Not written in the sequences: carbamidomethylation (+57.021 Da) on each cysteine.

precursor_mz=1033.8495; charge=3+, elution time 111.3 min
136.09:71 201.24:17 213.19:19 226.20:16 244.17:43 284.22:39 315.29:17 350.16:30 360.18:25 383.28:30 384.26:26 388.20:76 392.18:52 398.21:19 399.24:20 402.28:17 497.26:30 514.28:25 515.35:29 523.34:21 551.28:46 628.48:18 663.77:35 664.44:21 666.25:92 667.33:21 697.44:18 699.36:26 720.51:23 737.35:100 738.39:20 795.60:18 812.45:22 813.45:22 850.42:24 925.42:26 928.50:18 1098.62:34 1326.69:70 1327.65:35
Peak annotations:
244.17: y2+
402.28: y4+
515.35: y5+
628.48: y6+
699.36: y7+
350.16: y7++
813.45: y8+
928.50: y9+
1098.62: y11+
1326.69: y13+
663.77: y13++
720.51: y14++
388.20: b3+
551.28: b4+
666.25: b5+
737.35: b6+
850.42: b7+
226.20: y2-H2O+
497.26: y5-H2O+
360.18: a3+
523.34: a4+
136.09: immonium Y
667.33: b5+ M+1
738.39: b6+ M+1
1327.65: y13+ M+1
Potential peptides:
#1 (pyro)-QYLYDAINAENPDAVLPMGLDNAIIGTPK (0.99)
Mods: cyclisation to pyroglutamate on the N-terminus
Formula: C139H215N33O45S
Calculated monoisotopic mass: 3098.5271 Da
Precursor error: -0.1 ppm
Bond coverage: 15 of 28
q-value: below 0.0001
Source protein: Virion structural protein (SPN3US_0142, G5DEN5)
Location: 10-38
Species: Salmonella phage
Residues the ladder does not order: Q1-L3, N8-V15, P17-M18, G19-L20, G26-T27, P28-K29

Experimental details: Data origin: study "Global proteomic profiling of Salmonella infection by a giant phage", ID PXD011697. Sample: Salmonella phage SPN3US. Conditions of this sample: material: cells; medium: M9CA medium with glucose. Proteolytic enzyme: trypsin. Instrument: Orbitrap Fusion Lumos. Fragments were measured at unit resolution, so match them within 0.5 m/z.